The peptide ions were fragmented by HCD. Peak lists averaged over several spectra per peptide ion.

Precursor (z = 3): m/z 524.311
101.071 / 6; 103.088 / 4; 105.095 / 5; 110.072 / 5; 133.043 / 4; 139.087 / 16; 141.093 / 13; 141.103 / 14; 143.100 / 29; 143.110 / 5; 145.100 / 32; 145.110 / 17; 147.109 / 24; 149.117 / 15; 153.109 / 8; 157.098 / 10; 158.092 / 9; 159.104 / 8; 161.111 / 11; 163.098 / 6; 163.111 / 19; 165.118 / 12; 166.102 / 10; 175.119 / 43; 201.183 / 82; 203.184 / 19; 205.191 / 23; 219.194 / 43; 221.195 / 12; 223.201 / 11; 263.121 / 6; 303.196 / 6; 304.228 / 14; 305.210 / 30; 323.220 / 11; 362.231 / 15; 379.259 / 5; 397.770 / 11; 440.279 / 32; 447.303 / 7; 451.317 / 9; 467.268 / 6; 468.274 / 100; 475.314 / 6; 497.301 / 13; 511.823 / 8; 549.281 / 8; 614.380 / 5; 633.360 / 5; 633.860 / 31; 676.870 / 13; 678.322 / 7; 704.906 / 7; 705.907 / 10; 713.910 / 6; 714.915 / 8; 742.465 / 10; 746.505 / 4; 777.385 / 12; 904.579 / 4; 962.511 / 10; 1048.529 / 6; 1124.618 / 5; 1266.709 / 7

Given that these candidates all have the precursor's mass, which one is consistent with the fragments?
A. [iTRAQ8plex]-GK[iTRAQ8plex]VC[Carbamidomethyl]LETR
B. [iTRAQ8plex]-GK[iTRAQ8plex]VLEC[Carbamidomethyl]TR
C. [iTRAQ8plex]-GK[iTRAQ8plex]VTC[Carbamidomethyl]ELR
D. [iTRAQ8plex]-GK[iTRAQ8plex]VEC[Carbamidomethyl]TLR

Select D ([iTRAQ8plex]-GK[iTRAQ8plex]VEC[Carbamidomethyl]TLR). Ion types: b and y; matched: 6 for A, 6 for B, 6 for C and 8 for D.

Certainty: confident, 99%
Ions assigned:
m/z 175.12: y1
m/z 549.28: y4
m/z 678.32: y5
m/z 777.39: y6
m/z 362.23: b1
m/z 397.77: b2^2
m/z 447.30: b3^2
m/z 511.82: b4^2
m/z 158.09: y1-NH3
m/z 1266.71: b6-NH3
m/z 633.36: b6-H2O^2
m/z 633.86: b6-NH3^2
m/z 133.04: imm C(cam)
m/z 305.21: tag ion